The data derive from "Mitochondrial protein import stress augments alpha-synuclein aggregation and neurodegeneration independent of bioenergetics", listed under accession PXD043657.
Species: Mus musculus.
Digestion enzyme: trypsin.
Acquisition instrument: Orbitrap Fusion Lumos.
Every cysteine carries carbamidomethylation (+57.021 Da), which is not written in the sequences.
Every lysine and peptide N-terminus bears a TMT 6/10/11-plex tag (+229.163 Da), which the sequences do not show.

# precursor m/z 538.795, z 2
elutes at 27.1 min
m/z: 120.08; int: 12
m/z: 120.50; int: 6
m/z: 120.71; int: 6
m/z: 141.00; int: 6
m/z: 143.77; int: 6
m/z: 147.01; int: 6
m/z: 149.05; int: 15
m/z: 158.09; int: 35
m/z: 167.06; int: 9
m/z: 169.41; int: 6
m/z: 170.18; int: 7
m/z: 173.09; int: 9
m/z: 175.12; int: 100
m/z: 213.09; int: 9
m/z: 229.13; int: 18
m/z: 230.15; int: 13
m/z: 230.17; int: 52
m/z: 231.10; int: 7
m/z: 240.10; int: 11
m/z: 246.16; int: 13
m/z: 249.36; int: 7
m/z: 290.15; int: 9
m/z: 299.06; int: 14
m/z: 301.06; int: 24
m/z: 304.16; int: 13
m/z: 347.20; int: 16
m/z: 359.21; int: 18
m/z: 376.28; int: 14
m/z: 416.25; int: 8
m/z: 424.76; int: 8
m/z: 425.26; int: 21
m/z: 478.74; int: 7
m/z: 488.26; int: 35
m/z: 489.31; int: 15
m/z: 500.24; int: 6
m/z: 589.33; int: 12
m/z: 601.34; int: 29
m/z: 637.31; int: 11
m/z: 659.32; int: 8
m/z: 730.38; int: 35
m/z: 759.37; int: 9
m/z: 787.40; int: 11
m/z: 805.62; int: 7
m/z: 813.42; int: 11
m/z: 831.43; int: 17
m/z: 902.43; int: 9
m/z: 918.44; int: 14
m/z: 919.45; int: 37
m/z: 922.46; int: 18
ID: EEIETAR [very strong]
Modifications: only the fixed ones
Monoisotopic mass: 1075.5712 Da
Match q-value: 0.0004
From protein: KIF-binding protein (Kifbp, Q6ZPU9)
Position in protein: 149-155
Order not fixed by the main ion series: none
Peak labels:
y1: 175.12
cleaved tag: 230.17
y1-NH3: 158.09
b4: 730.38
b2: 488.26
b3: 601.34
y2-NH3: 229.13
b1: 359.21
b5: 831.43
y3: 347.20
y2: 246.16
y5: 589.33
b5-H2O: 813.42
int. TA: 173.09
int. ET-H2O: 213.09
int. ET: 231.10